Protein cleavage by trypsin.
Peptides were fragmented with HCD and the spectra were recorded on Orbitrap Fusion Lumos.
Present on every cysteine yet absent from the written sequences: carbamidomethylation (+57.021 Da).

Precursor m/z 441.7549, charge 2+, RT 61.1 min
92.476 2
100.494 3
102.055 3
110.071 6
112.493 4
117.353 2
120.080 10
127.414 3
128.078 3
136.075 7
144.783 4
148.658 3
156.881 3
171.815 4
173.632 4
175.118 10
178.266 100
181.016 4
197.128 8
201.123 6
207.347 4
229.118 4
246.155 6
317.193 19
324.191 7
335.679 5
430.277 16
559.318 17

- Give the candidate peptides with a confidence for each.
  - [-17.0265]-QLVEIAAR - 0.99

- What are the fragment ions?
  317.193 y3, 559.318 y5, 430.277 y4, 175.118 y1, 197.128 a2, 324.191 b3, 246.155 y2, 102.055 imm E